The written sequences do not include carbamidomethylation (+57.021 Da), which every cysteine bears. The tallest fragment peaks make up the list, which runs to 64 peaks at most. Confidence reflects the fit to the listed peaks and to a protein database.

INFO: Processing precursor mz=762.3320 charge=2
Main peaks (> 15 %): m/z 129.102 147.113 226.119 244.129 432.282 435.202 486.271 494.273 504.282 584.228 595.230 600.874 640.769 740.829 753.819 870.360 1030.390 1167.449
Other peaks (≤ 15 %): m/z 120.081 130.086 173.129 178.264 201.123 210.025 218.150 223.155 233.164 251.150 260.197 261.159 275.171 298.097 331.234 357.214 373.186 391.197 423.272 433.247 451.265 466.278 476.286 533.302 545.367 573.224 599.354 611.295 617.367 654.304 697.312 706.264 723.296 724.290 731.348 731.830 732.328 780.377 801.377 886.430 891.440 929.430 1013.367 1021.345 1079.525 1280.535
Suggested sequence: (carb)-SLLHCFQCCGAK
Assignment confidence: strong
Modifications: carbamylation on the N-terminus
Elemental formula: C62H98N20O19S3
Mass error: +1.0 ppm
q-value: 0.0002
Source protein: Long-chain fatty acid transport protein 2 (Slc27a2, O35488)
Residues: 142-153
Measured neutral mass: 1522.649 Da
Stretches of unproven order: none
Annotation: 1030.390 is y8 | 584.228 is y9 2+ | 1167.449 is y9 | 226.119 is b2-H2O | 870.360 is y7 | 595.230 is y5 | 244.129 is b2 | 640.769 is y10 2+ | 753.819 is parent-NH3 2+ | 129.102 is y1-H2O | 147.113 is y1 | 494.273 is b4 | 435.202 is y4 | 120.081 is imm. F | 275.171 is y3 | 1280.535 is y10 | 723.296 is y6 | 357.214 is b3 | 201.123 is y2-NH3 | 929.430 is b7 | 654.304 is b5 | 251.150 is internal-LH | 298.097 is internal-HC | 130.086 is y1-NH3 | 218.150 is y2 | 697.312 is y11 2+ | 1013.367 is y8-NH3 | 466.278 is a4 | 223.155 is internal-LH-CO | 706.264 is y6-NH3 | 801.377 is b6 | 573.224 is internal-HCFQ

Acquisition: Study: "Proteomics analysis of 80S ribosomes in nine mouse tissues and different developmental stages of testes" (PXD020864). The origin of the sample is Mus musculus. Conditions of this sample: material: kidney; time: adult; extract: 80S ribosome (monosome) proteins. Protease used: trypsin. MS2 spectra: HCD, acquired on Orbitrap Fusion Lumos.